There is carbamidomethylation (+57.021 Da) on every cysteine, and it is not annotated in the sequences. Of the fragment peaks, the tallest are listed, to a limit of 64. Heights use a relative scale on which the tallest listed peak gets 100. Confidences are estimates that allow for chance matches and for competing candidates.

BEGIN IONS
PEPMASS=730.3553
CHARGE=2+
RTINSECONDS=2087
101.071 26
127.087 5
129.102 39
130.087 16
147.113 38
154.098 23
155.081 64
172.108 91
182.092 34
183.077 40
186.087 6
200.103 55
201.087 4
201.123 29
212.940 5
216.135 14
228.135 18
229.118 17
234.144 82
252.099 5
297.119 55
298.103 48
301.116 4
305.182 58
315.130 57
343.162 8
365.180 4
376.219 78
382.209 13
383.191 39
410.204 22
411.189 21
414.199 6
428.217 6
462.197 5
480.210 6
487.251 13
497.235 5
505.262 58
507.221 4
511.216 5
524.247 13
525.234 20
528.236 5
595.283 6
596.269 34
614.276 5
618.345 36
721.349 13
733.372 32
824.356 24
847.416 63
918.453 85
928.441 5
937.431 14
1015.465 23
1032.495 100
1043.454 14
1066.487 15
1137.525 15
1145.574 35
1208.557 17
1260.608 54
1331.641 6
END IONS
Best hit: QADLNANDIEAASK
ID confidence: 0.99
PTMs: none; Formula: C59H98N18O25; Error: +0.7 ppm; Share of listed intensity explained: 88%; Bonds covered: 13 of 13; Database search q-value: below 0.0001; Stretches of unproven order: none
Matched peaks:
y10	1032.495
a2	172.108
y9	918.453
y2	234.144
y4	376.219
y8	847.416
y5	505.262
y3	305.182
b3	315.130
b3-H2O	297.119
b2	200.103
y12	1260.608
b3-NH3	298.103
b2-NH3	183.077
y1-H2O	129.102
y1	147.113
y6	618.345
y11	1145.574
b2-H2O	182.092
b6-NH3	596.269
y7	733.372
int. DL-CO	201.123
a1	101.071
b8-H2O	824.356
y10-NH3	1015.465
b4-H2O	410.204
b4-NH3	411.189
b5-NH3	525.234
int. LN	228.135
int. DL	229.118
b12-H2O	1208.557
y1-NH3	130.087
b11-H2O	1137.525
b10-H2O	1066.487
b9-H2O	937.431
y2-H2O	216.135
y5-H2O	487.251
parent-H2O++	721.349
b5-H2O	524.247
int. DLN	343.162
int. NA	186.087
int. ADLN	414.199
b6-H2O	595.283
y13	1331.641
b4	428.217
int. AND	301.116
int. EA	201.087

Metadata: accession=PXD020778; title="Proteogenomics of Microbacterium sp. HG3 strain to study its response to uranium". Sample species: Microbacterium sp. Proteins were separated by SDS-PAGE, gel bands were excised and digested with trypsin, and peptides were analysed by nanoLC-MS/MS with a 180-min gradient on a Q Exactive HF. Sample conditions: strain: HG3. Proteolysis was carried out with trypsin. Acquisition was done on Q Exactive HF.